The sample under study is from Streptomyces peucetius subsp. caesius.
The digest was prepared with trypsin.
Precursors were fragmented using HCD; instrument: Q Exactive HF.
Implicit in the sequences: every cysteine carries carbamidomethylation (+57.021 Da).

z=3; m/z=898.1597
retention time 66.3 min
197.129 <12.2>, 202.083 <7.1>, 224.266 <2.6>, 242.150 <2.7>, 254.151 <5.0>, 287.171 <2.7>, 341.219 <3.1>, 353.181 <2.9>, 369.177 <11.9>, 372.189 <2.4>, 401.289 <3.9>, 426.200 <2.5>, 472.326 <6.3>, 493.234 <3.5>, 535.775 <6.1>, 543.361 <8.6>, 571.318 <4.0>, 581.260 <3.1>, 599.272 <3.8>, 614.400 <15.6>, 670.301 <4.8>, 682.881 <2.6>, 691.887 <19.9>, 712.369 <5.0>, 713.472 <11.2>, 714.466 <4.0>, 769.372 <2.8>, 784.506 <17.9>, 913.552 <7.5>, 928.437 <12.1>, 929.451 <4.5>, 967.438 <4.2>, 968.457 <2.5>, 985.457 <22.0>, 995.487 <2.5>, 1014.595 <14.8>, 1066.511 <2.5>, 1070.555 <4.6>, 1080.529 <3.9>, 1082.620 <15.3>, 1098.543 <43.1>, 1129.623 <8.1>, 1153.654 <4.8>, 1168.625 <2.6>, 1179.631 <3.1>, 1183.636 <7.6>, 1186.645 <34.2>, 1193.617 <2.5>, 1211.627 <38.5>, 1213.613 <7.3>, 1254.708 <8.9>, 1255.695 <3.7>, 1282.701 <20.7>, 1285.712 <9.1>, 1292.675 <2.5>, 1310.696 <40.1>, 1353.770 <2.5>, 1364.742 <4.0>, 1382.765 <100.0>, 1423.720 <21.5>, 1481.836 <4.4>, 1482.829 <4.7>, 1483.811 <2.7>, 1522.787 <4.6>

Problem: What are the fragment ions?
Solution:
401.29	y3 +LLR
472.33	y4 +A
543.36	y5 +A
614.40	y6 +A
713.47	y7 +V
784.51	y8 +A
913.55	y9 +E
1014.60	y10 +T
1129.62	y11 +D
1186.65	y12 +G
1285.71	y13 +V
1382.77	y14 +P
691.89	y14(2+)
1481.84	y15 +V
928.44	b8
985.46	b9 +G
493.23	b9(2+)
1098.54	b10 +L
1211.63	b11 +L
1310.70	b12 +V
1168.63	y12-18
682.88	y14-18(2+)
1080.53	b10-18
1193.62	b11-18
1292.68	b12-18
1070.56	a10
1183.64	a11
1282.70	a12
197.13	int. VP
242.15	int. AVA
254.15	int. PVG
369.18	int. PVGD
599.27	int. PVGDTE
1482.83	y15 13C

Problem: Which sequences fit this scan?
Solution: EIIRDGEDGLLVPVGDTEAVAAALLR
ID confidence: 0.99
Other candidates: none

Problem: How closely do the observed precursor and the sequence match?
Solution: Error +4.8 ppm vs. calculated m/z 898.1554.

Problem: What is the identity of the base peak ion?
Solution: The peak at m/z 1382.765 is the ion y14, which here means the last 14 residues (PVGDTEAVAAALLR), charge 1+.